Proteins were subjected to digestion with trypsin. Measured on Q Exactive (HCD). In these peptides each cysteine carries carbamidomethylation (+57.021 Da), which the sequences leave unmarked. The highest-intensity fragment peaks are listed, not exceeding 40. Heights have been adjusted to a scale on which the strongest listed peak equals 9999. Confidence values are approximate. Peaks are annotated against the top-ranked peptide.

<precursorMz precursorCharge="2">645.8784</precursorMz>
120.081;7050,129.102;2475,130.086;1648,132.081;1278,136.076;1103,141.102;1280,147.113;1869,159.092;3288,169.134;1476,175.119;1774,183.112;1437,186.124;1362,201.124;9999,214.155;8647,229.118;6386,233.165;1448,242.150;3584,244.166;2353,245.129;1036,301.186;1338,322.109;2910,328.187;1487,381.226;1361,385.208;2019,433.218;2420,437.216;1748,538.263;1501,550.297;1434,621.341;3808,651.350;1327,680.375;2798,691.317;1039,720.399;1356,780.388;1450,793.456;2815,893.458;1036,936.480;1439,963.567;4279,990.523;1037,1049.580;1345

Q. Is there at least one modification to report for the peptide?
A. None.

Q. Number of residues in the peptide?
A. A total of 12 residues.

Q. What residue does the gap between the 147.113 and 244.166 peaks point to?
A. A residue mass of 97.053, that of proline (P), matches the observed gap of 97.053.

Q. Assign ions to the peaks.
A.
mz,ion
147.113,y1 +K
244.166,y2 +P
381.226,y3 +H
680.375,y6 +GEI
793.456,y7 +L
963.567,y9 +GI
229.118,b2 +DL
328.187,b3 +V
385.208,b4 +G
129.102,y1-H2O
130.086,y1-NH3
201.124,a2
437.216,internal GEIH

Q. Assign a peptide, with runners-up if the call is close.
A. DLVGILGEIHPK
Confidence in the match: fairly high, 90%
Could also be: -

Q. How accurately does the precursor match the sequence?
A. Theoretical m/z = 645.8744, thus error = +6.1 ppm.

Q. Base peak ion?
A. For m/z 201.124, the assignment is a2: the first 2 residues (DL), charge 1+, minus CO.

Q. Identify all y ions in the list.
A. y1, y2, y3, y6, y7 and y9.